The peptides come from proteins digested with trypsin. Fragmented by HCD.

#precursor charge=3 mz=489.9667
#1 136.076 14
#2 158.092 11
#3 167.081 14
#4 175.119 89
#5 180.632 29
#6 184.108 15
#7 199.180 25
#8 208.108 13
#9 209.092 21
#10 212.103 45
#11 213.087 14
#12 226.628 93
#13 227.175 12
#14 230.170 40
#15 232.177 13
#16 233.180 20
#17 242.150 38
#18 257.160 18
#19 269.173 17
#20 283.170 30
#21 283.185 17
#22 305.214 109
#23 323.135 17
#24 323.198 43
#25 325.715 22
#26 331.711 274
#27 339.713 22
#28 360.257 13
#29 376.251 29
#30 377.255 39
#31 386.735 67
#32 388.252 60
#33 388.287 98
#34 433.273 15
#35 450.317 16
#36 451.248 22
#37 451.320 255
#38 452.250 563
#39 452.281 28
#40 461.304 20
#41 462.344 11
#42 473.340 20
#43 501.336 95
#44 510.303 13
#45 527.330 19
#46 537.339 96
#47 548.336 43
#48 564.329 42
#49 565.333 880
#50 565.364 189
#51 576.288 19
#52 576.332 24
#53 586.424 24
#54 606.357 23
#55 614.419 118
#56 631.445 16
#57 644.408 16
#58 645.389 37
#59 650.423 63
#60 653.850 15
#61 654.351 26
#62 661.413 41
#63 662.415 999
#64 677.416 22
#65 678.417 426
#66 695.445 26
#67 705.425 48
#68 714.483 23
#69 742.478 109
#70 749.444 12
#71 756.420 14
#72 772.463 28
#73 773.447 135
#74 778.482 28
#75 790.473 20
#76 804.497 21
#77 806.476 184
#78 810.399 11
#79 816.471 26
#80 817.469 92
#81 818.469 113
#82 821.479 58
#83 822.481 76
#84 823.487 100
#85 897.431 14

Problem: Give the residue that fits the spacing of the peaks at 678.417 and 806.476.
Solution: Gap: 128.059 | Match: glutamine (Q) | Residue mass: 128.059

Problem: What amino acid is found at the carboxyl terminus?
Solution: Lysine (K).

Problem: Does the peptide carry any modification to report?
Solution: Yes, report a TMTpro tag on the N-terminus, oxidation on M1 and a TMTpro tag on K7.

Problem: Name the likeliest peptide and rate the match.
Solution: {"[+304.2071]-M[+15.9949]LLQPNK[+304.2071]": "firm, 99%"}

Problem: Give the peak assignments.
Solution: y3+ = 662.42 | b2+ = 565.33 | b1+ = 452.25 | b3+ = 678.42 | y3++ = 331.71 | y1+ = 451.32 | y2+ = 565.36 | b4+ = 806.48 | y4-NH3+ = 773.45 | b3-CH4SO+ = 614.42 | b4-CH4SO+ = 742.48 | cleaved tag = 305.21 | a2+ = 537.34 | b2-CH4SO+ = 501.34 | a3+ = 650.42 | PN internal = 212.10 | y2-NH3+ = 548.34 | y3-NH3++ = 323.20 | LQ internal = 242.15 | y3-NH3+ = 645.39 | y4-H2O+ = 772.46 | y5++ = 452.28 | a4+ = 778.48 | LL-CO internal = 199.18 | y4+ = 790.47 | y2++ = 283.19 | y3-H2O+ = 644.41 | PN-CO internal = 184.11 | LL internal = 227.18

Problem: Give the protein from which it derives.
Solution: V-type proton ATPase subunit C 1 (Atp6v1c1, Q9Z1G3), residues 319 to 325.

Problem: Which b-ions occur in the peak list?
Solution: b1, b2, b3 and b4.

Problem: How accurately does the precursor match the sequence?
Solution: The error is +0.4 ppm, given a calculated m/z of 489.9665.

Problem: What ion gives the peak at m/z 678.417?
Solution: It is b3+ at m/z 678.417: the first 3 residues (MLL), charge 1+.